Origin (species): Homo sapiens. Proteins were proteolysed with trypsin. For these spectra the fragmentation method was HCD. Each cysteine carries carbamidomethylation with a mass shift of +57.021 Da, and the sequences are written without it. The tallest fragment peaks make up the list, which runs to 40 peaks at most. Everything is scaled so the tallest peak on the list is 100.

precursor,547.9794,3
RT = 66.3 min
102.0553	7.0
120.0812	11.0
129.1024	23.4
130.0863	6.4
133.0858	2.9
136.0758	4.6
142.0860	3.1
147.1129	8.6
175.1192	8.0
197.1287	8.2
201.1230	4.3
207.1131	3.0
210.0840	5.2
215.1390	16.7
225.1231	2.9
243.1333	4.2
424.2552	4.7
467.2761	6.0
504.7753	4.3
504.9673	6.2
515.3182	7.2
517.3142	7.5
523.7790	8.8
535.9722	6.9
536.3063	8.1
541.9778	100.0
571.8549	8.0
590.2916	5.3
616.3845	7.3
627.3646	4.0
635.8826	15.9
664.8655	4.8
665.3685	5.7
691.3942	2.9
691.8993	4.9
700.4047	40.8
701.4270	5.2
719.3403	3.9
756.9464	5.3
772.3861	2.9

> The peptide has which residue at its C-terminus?
Arginine (R).

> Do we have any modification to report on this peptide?
None to report.

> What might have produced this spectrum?
ELEQLRKEVQTLR
Match confidence: 99%

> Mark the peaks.
102.0553 → a1
175.1192 → y1
215.1390 → a2
225.1231 → b2-H2O
243.1333 → b2
424.2552 → y10+++
467.2761 → y11+++
504.7753 → b8-H2O++
504.9673 → y12+++
515.3182 → y8++
517.3142 → y4
541.9778 → precursor-H2O+++
571.8549 → y9++
616.3845 → y5
627.3646 → y10-NH3++
635.8826 → y10++
691.3942 → y11-H2O++
691.8993 → y11-NH3++
700.4047 → y11++
756.9464 → y12++